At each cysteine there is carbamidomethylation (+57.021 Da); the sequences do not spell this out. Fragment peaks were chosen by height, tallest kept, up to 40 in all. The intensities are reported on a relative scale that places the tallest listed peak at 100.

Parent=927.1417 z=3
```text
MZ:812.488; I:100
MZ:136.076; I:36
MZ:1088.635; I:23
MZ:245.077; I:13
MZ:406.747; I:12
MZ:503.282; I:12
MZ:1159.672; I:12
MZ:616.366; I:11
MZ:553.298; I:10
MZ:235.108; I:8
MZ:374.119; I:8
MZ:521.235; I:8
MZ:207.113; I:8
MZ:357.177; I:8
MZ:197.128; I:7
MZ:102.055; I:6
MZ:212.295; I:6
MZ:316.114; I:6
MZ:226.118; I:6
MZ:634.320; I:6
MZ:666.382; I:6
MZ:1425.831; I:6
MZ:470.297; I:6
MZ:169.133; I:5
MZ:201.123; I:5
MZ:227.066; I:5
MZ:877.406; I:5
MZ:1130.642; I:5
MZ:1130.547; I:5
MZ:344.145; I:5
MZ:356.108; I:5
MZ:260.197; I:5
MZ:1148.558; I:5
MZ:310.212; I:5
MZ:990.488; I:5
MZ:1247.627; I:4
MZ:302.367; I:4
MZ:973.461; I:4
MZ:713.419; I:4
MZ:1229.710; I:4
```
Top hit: AYTNALNELSAVEDEAYLPVINELK
ID confidence: very strong, 99%
Modified residues: none | Molecular formula: C124H195N29O43 | Precursor error: +2.5 ppm | Intensity explained: 90% | Backbone bonds with an ion: 13 of 24 | Observed mass: 2778.403 Da | Order not fixed by the main ion series: A1-Y2, T3-A5, N7-E8, S10-A11, E13-E15, Y17-L18, P19-V20, N22-E23, L24-K25
Annotated peaks: 102.055 (E immonium), 136.076 (Y immonium), 169.133 (PV-CO internal), 197.128 (PV internal), 201.123 (LS internal), 207.113 (a2), 227.066 (ED-H2O internal), 235.108 (b2), 245.077 (ED internal), 260.197 (y2), 310.212 (LPV internal), 316.114 (DEA internal), 344.145 (VED internal), 356.108 (EDE-H2O internal), 357.177 (LNE internal), 374.119 (EDE internal), 406.747 (y7^2), 503.282 (y4), 521.235 (b5), 553.298 (PVINE internal), 616.366 (y5), 634.320 (b6), 666.382 (PVINEL internal), 812.488 (y7), 877.406 (b8), 973.461 (b9-NH3), 990.488 (b9), 1088.635 (y9), 1130.547 (b11-H2O), 1148.558 (b11), 1159.672 (y10), 1247.627 (b12)

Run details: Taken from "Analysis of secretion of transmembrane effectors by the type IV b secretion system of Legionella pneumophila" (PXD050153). Sample species: Legionella pneumophila. Digestion protease: trypsin. Which instrument and fragmentation? Q Exactive and HCD.